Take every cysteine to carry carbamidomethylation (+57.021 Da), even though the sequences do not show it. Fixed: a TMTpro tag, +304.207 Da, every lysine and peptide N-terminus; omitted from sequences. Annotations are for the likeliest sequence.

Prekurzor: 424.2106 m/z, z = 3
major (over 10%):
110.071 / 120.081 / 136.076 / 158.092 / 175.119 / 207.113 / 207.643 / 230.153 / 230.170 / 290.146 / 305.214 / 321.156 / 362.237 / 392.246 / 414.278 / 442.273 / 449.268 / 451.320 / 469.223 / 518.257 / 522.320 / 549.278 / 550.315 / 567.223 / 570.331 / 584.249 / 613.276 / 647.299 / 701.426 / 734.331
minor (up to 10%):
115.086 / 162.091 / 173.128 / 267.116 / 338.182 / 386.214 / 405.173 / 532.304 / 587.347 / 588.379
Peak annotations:
* 175.12 = y1
* 338.18 = y2
* 469.22 = y3
* 584.25 = y4
* 392.25 = b1
* 449.27 = b2
* 550.32 = b3
* 158.09 = y1-17
* 321.16 = y2-17
* 567.22 = y4-17
* 532.30 = b3-18
* 522.32 = a3
* 110.07 = immonium H
* 136.08 = immonium Y
* 305.21 = tag ion
Putative peptide: SGTHN(deam)MYR (prob. 0.99)
Mods: deamidation on N5
Molecular formula: C47[13C]7H84N14[15N]2O17S
Theoretical neutral mass: 1269.6097 Da
Mass error: +0.2 ppm
Matched intensity: 47%
Bond coverage: 7 of 7
Measured neutral mass: 1269.610 Da
Order not fixed by the main ion series: none

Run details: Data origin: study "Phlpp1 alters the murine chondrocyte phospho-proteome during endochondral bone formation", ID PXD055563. Sample origin: Mus musculus. The sample: material: chondrocytes; extract: total protein (unenriched); fraction: 06. The sample was digested using trypsin. MS instrument: Orbitrap Fusion Lumos.